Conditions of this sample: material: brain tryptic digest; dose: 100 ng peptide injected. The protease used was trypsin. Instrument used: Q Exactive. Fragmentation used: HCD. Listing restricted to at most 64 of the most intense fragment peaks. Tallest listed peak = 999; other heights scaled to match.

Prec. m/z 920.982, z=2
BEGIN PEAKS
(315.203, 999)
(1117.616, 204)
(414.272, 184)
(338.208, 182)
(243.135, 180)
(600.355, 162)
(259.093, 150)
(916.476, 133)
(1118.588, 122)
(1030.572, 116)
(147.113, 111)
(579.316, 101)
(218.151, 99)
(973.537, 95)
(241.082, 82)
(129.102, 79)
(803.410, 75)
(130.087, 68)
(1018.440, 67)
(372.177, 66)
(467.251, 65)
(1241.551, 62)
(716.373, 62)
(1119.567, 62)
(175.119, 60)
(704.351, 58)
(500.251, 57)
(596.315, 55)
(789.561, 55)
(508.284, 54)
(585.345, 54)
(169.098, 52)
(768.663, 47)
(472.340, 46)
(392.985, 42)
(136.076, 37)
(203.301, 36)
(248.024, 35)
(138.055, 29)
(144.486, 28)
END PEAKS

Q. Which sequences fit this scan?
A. (pyro)-QIIEEQSGPYIWVPAK
Estimated confidence: confident

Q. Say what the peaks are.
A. 129.102 = y1-H2O, 130.087 = y1-NH3, 136.076 = Y immonium, 147.113 = y1, 169.098 = internal-PA, 218.151 = y2, 241.082 = internal-EE-H2O, 243.135 = internal-IE, 259.093 = internal-EE, 315.203 = y3, 338.208 = b3, 372.177 = internal-IEE, 414.272 = y4, 467.251 = b4, 600.355 = y5, 1030.572 = y9, 1117.616 = y10

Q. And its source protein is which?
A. Disks large homolog 1 (Dlg1, Q811D0), residues 887 to 902.